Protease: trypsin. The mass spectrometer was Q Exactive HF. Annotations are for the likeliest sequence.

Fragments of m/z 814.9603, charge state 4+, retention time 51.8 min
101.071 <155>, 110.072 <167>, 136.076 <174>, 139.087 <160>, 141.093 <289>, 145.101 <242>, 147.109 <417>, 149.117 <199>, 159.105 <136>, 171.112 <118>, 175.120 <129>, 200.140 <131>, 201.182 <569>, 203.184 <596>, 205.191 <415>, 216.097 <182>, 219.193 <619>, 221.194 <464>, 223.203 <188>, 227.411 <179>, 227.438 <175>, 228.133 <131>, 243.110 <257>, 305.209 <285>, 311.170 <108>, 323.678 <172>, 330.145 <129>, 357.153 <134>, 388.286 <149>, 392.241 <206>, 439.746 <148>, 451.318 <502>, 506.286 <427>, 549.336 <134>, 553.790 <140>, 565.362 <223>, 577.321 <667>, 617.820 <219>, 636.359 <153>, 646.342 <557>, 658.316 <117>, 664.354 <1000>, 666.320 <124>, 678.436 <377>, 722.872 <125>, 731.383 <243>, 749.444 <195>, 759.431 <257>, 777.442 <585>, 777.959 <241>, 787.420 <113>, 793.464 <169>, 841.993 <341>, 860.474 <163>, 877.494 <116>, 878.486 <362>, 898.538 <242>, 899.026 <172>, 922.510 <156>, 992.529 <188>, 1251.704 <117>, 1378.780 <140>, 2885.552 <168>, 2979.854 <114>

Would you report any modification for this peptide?
Yes. The peptide carries the following: an iTRAQ 8-plex tag on the N-terminus, an iTRAQ 8-plex tag on K16 and an iTRAQ 8-plex tag on K21.

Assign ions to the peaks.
{"451.318": "y1", "565.362": "y2", "678.436": "y3", "793.464": "y4", "922.510": "y5", "777.959": "y8²⁺", "841.993": "y9²⁺", "898.538": "y10²⁺", "392.241": "b1", "506.286": "b2", "577.321": "b3", "664.354": "b4", "777.442": "b5", "878.486": "b6", "992.529": "b7", "646.342": "b4-H2O", "759.431": "b5-H2O", "860.474": "b6-H2O", "549.336": "a3", "636.359": "a4", "749.444": "a5", "200.140": "internal-NL-CO", "216.097": "internal-TN", "228.133": "internal-NL", "243.110": "internal-NQ", "357.153": "internal-NNQ", "101.071": "immonium Q", "305.209": "whole tag"}

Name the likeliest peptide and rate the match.
[iTRAQ8plex]-SNASLTNNQNLIQSLK[iTRAQ8plex]EDLNK[iTRAQ8plex]
Assignment confidence: high